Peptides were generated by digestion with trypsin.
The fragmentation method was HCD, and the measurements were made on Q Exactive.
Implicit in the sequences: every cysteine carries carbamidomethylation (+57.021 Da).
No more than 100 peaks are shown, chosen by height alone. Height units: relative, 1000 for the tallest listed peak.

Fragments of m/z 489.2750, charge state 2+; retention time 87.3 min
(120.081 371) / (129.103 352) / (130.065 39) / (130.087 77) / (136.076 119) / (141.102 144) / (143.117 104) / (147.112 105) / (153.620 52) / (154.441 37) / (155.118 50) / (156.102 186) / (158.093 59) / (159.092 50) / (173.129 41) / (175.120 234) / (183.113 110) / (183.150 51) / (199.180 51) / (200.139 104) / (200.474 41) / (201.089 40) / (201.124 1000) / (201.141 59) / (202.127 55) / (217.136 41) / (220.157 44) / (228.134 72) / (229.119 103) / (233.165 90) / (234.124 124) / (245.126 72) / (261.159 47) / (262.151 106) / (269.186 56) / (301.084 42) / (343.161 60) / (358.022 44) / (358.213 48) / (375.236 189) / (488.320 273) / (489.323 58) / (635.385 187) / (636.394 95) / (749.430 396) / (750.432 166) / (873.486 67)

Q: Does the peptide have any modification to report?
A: None.

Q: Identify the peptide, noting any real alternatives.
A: {"DINFLLSR": "95%"}

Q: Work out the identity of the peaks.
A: 120.081 [imm. F], 158.093 [y1-NH3], 175.120 [y1], 200.139 [internal-IN-CO], 201.124 [a2], 202.127 [a2 M+1], 228.134 [internal-IN], 229.119 [b2], 233.165 [internal-FL-CO], 245.126 [y2-NH3], 261.159 [internal-FL], 262.151 [y2], 343.161 [b3], 358.213 [y3-NH3], 375.236 [y3], 635.385 [y5], 636.394 [y5 M+1], 749.430 [y6], 750.432 [y6 M+1]

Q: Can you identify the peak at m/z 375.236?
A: m/z 375.236, ion y3, the last 3 residues (LSR), charge 1+.